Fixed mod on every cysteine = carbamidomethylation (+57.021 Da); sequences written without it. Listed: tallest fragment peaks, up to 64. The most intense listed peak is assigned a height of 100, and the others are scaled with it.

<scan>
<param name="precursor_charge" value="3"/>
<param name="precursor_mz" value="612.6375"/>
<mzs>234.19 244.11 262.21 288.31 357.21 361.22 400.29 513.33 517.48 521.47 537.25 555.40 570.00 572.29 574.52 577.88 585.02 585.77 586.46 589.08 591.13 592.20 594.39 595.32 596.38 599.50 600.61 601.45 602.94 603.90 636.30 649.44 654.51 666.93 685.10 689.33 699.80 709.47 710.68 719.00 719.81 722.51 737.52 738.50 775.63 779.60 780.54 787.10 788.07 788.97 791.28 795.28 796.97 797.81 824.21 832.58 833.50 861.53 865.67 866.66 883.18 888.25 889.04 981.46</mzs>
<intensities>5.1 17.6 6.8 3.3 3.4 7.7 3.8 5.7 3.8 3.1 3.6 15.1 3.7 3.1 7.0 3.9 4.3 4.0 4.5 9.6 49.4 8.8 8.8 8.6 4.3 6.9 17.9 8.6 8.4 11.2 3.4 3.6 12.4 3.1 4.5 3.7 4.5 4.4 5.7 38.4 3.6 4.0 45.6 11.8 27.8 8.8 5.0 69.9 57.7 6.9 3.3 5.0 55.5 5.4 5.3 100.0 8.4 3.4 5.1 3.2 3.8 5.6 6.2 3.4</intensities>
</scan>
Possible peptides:
  ATNLECIYDQLRDPK (very high, 99%)
Molecular formula: C78H126N22O27S
Calculated mass: 1834.8883 Da
Error: +1.3 ppm
Precursor neutral mass: 1834.891 Da
Order not shown by the fragments: I7-D13, P14-K15
Peaks accounted for: 244.11 = y2, 574.52 = y9²⁺, 654.51 = y10²⁺, 719.00 = y11²⁺, 775.63 = y12²⁺, 832.58 = y13²⁺, 555.40 = y13³⁺, 883.18 = y14²⁺, 589.08 = y14³⁺, 400.29 = b4, 689.33 = b6, 796.97 = b13²⁺

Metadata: Sample source (organism): Magallana gigas. Digestion protease: trypsin. Low-resolution MS/MS; allow 0.5 m/z on fragment masses.